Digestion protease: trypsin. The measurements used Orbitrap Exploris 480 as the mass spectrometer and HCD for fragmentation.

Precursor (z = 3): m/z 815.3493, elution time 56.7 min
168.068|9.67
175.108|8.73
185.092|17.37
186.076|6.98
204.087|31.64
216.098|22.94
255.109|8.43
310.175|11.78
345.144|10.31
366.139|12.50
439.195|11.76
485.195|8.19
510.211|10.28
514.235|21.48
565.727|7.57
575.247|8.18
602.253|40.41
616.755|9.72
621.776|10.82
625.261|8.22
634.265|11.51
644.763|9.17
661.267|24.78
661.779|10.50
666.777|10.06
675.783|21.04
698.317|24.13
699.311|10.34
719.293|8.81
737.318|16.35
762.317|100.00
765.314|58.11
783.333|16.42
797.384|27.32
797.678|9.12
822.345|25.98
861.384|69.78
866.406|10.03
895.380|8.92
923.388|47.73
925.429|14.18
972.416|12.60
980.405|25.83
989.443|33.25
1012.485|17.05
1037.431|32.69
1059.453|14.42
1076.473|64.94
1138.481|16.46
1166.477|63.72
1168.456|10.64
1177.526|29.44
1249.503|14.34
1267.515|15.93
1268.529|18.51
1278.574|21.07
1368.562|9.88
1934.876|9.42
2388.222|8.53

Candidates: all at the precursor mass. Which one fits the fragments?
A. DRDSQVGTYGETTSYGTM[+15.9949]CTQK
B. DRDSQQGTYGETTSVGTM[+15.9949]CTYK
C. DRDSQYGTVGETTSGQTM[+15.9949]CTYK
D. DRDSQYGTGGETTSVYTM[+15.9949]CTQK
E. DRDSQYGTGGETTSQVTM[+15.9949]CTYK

E, i.e. DRDSQYGTGGETTSQVTM[+15.9949]CTYK. b and y ions with a match: 1 for A, 5 for B, 8 for C, 14 for D and 19 for E.

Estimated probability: 99%
Ions assigned:
SQ internal: 216.098
b2-NH3: 255.109
y2: 310.175
b10-H2O 2+: 510.211
y4: 514.235
b5: 602.253
b12-H2O 2+: 625.261
b12 2+: 634.265
y5: 661.267
b13-H2O 2+: 675.783
y6-CH4SO: 698.317
b14-H2O 2+: 719.293
a6: 737.318
y6: 762.317
b6: 765.314
b15-H2O 2+: 783.333
y7-CH4SO: 797.384
b7: 822.345
y7: 861.384
b8: 923.388
y8-NH3: 972.416
b9: 980.405
y8: 989.443
b10: 1037.431
y9-NH3: 1059.453
y9: 1076.473
a11: 1138.481
b11: 1166.477
y10: 1177.526
b12-H2O: 1249.503
b12: 1267.515
b12 M+1: 1268.529
y11: 1278.574
b13: 1368.562